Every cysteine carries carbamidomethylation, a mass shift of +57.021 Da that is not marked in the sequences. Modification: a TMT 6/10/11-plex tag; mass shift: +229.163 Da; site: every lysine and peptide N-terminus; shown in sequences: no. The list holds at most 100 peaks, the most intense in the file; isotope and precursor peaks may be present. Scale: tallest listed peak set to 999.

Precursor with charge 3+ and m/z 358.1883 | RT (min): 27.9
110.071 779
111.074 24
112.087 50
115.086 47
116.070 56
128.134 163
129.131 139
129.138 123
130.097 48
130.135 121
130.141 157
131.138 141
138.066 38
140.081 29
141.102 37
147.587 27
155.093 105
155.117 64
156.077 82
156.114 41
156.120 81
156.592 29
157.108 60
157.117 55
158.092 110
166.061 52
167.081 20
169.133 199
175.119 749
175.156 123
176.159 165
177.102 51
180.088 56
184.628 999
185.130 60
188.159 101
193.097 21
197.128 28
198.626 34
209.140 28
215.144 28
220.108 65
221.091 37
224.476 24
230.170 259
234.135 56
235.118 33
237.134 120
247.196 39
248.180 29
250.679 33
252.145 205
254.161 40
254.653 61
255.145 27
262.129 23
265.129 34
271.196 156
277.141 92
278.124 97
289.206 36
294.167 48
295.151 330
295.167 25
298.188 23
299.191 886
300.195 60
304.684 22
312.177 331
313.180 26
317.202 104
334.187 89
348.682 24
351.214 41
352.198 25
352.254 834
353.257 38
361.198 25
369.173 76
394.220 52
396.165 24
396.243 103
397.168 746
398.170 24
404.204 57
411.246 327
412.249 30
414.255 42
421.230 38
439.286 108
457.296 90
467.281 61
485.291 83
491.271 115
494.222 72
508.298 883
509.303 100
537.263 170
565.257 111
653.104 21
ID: S[Phospho]PAPVHR (0.99)
Formula: C41[13C]4H75N13[15N]O14P
Calculated mass: 1071.5429 Da
Precursor error: +0.1 ppm
Bond coverage: 6 of 6
Organism: Homo sapiens
Observed mass: 1071.543 Da
Stretches of unproven order: none
Labelled peaks: immonium H at 110.071 | immonium H isotope at 111.074 | immonium R-NH3 at 112.087 | tag reporter at 128.134 | tag reporter at 129.131 | tag reporter at 129.138 | tag reporter at 130.135 | tag reporter at 130.141 | tag reporter at 131.138 | y2^2 at 156.592 | y1-H2O at 157.108 | y1-NH3 at 158.092 | PV-CO internal at 169.133 | y1 at 175.119 | PV internal at 197.128 | VH-CO internal at 209.140 | whole tag at 230.170 | VH internal at 237.134 | y4^2 at 254.653 | y2-H2O at 294.167 | y2-NH3 at 295.151 | y2 at 312.177 | y2 isotope at 313.180 | PVH internal at 334.187 | a1 at 369.173 | y3-NH3 at 394.220 | b2-H3PO4 at 396.243 | b1 at 397.168 | b1 isotope at 398.170 | y3 at 411.246 | y3 isotope at 412.249 | b3-H3PO4 at 467.281 | y4-NH3 at 491.271 | b2 at 494.222 | y4 at 508.298 | y4 isotope at 509.303 | a3 at 537.263 | b3 at 565.257

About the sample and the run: Source species: Homo sapiens. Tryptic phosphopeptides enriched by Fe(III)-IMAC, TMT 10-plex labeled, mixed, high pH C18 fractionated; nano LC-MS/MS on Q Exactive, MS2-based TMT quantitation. The sample: material: biliary tract cancer cells; strain: KKU-100; time: 30 min; extract: Fe(III)-IMAC phosphopeptide enrichment. The proteins had been digested by trypsin. Spectrometer: Q Exactive.